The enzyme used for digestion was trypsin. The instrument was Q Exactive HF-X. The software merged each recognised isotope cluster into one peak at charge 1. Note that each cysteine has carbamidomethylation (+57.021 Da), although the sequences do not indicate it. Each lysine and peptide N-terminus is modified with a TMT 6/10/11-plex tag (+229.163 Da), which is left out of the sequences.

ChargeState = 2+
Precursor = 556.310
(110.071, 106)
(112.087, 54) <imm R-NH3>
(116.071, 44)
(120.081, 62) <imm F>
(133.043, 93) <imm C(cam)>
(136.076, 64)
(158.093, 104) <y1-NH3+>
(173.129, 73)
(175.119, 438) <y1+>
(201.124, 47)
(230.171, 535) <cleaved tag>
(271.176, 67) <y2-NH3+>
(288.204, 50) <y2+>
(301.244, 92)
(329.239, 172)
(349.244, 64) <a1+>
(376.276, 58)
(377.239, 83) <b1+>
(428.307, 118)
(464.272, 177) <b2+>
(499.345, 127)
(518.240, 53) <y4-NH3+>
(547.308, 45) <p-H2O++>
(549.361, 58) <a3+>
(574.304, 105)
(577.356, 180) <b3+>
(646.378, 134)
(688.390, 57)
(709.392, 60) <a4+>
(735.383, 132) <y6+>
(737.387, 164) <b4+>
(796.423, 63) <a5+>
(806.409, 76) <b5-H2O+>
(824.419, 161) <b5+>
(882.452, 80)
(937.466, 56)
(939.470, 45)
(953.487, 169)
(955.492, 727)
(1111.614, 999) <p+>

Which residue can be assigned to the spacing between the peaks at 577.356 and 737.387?
Observed 160.031, residue mass 160.031, matched to cysteine (C) with carbamidomethylation.

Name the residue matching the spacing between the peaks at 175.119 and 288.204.
The match is leucine or isoleucine (L/I): gap 113.085, residue mass 113.084.

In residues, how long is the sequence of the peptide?
It contains 7 residues.

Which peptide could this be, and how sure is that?
FSLCSIR (prob. 99%)

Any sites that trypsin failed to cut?
No missed sites.